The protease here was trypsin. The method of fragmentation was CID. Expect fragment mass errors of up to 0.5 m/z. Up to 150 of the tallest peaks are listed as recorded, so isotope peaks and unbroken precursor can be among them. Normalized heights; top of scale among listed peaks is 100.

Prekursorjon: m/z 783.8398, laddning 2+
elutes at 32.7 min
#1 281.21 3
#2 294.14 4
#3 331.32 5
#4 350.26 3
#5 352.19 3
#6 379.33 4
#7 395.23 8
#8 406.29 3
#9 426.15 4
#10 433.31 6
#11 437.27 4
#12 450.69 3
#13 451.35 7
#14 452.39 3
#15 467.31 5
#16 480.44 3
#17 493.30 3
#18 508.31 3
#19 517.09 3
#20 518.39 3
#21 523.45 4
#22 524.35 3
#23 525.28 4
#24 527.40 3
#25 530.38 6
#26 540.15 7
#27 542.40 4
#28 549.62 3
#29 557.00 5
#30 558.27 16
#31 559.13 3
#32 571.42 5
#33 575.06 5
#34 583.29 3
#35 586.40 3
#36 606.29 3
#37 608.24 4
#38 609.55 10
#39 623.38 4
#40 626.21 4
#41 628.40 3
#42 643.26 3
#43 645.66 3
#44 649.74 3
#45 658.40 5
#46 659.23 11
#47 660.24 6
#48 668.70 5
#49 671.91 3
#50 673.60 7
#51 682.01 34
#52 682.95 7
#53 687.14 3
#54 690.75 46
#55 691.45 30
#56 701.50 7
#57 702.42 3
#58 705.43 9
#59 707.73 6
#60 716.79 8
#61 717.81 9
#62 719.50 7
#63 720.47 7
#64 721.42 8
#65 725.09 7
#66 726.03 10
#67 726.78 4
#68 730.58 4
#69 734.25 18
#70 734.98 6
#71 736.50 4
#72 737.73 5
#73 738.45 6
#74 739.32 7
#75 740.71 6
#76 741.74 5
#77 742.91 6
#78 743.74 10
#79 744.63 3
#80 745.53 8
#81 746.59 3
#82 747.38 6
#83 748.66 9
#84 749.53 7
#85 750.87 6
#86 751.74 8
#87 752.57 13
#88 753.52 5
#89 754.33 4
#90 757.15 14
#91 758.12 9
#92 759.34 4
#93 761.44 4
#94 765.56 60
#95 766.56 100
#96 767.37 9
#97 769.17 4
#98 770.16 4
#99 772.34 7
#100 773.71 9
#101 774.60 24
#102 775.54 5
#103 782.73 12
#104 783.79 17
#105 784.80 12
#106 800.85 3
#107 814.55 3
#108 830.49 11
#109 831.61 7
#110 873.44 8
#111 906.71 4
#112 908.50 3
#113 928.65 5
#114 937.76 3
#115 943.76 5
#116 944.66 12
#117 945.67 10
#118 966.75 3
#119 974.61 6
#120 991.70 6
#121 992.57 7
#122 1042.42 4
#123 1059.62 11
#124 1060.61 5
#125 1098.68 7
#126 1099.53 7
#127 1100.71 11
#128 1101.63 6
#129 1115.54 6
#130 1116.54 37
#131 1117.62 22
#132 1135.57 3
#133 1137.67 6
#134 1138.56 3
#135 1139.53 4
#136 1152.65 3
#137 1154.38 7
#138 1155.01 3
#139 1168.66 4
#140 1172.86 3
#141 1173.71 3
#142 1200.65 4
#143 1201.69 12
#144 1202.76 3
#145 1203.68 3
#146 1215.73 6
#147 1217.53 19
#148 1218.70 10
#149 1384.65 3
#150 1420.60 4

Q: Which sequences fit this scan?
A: VSYTGDNGNTYTM[+15.9949]K
Est. probability: 99%

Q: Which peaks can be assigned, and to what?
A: y2 (294.14), y3 (395.23), y4 (558.27), y5 (659.23), y7 (830.49), y8 (944.66), y9 (1059.62), y10 (1116.54), y11 (1217.53), y11^2 (609.55), y12^2 (690.75), y13^2 (734.25), b3 (350.26), b4 (451.35), b5 (508.31), b6 (623.38), b9 (908.50), b13 (1420.60), y12-H2O^2 (682.01), b4-H2O (433.31), b4 M+1 (452.39), y4 M+1 (559.13), y5 M+1 (660.24), y7 M+1 (831.61), y9 M+1 (1060.61), y10 M+1 (1117.62), y11 M+1 (1218.70)

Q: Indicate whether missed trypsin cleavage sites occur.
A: None were missed.

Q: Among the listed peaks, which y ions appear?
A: y2, y3, y4, y5, y7, y8, y9, y10, y11, y12 and y13.